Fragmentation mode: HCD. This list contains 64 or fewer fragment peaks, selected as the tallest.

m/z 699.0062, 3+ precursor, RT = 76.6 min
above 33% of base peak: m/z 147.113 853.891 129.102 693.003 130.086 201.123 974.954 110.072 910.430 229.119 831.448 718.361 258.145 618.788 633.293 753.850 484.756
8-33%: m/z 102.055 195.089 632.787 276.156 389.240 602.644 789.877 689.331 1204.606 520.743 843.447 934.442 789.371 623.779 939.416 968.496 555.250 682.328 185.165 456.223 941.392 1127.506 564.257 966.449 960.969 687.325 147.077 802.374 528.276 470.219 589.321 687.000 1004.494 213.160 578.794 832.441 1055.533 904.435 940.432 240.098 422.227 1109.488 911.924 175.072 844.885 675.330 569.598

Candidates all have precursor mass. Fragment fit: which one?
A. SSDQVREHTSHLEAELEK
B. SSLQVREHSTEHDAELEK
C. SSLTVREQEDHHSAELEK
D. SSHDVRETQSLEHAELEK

SSDQVREHTSHLEAELEK, listed as A. Totals of matched b and y ions: 27 for A, 13 for B, 13 for C and 20 for D.

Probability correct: 0.99
Annotated peaks:
102.055: imm. E
110.072: imm. H
129.102: y1-H2O
130.086: y1-NH3
147.077: a2
147.113: y1
175.072: b2
258.145: y2-H2O
276.156: y2
389.240: y3
470.219: b8 2+
484.756: y8 2+
520.743: b9 2+
528.276: y9 2+
555.250: b10-H2O 2+
564.257: b10 2+
578.794: y10 2+
589.321: y5
602.644: y15 3+
623.779: b11-H2O 2+
632.787: b11 2+
633.293: b11 2+ isotope
689.331: b12 2+
693.003: p-H2O 3+
718.361: y6
753.850: b13 2+
789.371: b14 2+
789.877: b14 2+ isotope
802.374: b7
831.448: y7
844.885: b15-H2O 2+
853.891: b15 2+
910.430: b16 2+
939.416: b8
960.969: y16 2+
966.449: b17-NH3 2+
968.496: y8
974.954: b17 2+
1004.494: y17 2+
1055.533: y9
1109.488: b10-H2O
1127.506: b10